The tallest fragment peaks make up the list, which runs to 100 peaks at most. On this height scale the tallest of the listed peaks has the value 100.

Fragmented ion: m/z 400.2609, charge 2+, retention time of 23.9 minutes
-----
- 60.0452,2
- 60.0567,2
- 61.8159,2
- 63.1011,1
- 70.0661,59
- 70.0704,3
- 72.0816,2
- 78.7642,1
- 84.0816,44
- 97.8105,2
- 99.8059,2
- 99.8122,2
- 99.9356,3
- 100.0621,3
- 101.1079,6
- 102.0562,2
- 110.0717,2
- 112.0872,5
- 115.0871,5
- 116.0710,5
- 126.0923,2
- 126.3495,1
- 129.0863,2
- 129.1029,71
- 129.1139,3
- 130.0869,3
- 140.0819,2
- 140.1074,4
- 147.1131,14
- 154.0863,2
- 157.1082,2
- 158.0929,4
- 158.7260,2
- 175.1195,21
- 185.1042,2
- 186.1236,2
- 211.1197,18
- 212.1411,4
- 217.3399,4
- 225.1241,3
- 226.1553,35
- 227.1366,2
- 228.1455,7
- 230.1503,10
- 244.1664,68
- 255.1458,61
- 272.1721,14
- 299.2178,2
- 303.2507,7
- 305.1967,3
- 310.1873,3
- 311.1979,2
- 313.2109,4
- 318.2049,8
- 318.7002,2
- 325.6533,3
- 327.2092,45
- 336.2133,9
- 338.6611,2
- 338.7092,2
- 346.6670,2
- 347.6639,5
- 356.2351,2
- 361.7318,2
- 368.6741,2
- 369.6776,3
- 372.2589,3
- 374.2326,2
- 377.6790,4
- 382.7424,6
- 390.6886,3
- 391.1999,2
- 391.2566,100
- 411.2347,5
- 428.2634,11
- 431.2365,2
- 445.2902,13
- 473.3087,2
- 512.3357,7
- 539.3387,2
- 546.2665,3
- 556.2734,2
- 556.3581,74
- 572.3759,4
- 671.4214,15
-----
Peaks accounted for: Imm-P 70.0661, Imm-V 72.0816, Imm-K-17 84.0816, Imm-K 101.1079, Imm-R-17 112.0872, y1-18 129.1029, Imm-R 129.1139, y1-17 130.0869, y1 147.1131, b2-17 211.1197, internal TK-18 212.1411, y2-18 226.1553, y2-17 227.1366, b2 228.1455, internal TK 230.1503, y2 244.1664, a3 299.2178, b3-17 310.1873, b6-18^2 318.2049, b6-17^2 318.7002, b3 327.2092, y6-17^2 356.2351, y3 372.2589, p-18^2 391.2566, b4-17 411.2347, b4 428.2634, y4 473.3087, b5-17 539.3387, b5 556.3581, y5 572.3759
Possible identities:
  ARVTKPK	95%
Modifications: none | Chemical formula: C35H66N12O9 | Bond coverage: 5 of 6 | Protein's organism: Homo sapiens

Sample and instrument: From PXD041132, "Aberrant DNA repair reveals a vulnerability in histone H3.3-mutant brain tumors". Sample: Homo sapiens. The sample: strain: U2OS; material: cells (histone gel bands from total extract). The enzyme used for digestion was trypsin. The peptide ions were fragmented by HCD; the mass spectrometer was Q Exactive HF.